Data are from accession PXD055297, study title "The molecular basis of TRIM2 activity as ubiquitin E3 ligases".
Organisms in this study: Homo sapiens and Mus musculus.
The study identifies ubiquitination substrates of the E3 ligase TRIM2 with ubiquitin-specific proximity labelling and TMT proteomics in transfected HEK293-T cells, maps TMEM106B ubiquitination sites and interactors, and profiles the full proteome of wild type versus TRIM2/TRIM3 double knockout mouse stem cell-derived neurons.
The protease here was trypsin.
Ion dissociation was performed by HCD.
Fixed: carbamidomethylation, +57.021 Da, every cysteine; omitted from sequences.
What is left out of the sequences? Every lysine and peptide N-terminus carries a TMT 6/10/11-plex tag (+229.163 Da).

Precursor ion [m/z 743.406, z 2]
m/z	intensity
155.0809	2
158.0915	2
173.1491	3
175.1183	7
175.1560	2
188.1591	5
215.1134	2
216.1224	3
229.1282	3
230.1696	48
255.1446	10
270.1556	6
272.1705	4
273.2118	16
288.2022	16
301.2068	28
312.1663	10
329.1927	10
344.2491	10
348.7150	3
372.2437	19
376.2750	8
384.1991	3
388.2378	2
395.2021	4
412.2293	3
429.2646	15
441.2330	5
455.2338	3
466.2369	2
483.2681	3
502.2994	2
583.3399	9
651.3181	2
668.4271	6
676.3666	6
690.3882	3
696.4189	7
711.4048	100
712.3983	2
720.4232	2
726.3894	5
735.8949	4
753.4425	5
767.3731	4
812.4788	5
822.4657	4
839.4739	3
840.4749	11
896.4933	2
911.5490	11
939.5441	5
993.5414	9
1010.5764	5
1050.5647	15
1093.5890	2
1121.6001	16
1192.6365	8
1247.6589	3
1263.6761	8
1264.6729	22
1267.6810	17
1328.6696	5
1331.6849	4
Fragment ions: 175.12 = y1, 272.17 = y2, 329.19 = y3, 301.21 = b1, 372.24 = b2, 429.26 = b3, 583.34 = b5, 696.42 = b6, 753.44 = b7, 840.47 = b8, 939.54 = b9, 1010.58 = b10, 158.09 = y1-NH3, 255.14 = y2-NH3, 312.17 = y3-NH3, 412.23 = y4-CH4SO, 483.27 = y5-CH4SO, 726.39 = y8-CH4SO, 839.47 = y9-CH4SO, 896.49 = y10-CH4SO, 993.54 = y11-CH4SO, 1050.56 = y12-CH4SO, 1121.60 = y13-CH4SO, 822.47 = b8-H2O, 273.21 = a1, 344.25 = a2, 668.43 = a6, 812.48 = a8, 911.55 = a9, 711.40 = p-CH4SO 2+, 230.17 = whole tag
Leading candidate: AAGPGLGSVAM(ox)GPR, secure
Modifications: oxidation on M11 | Theoretical neutral mass: 1484.7972 Da | Intensity explained: 71% | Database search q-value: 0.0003 | Protein match: AT-rich interactive domain-containing protein 1A (Arid1a, A2BH40) | Position in protein: 1264-1277 | Neutral mass: 1484.797 Da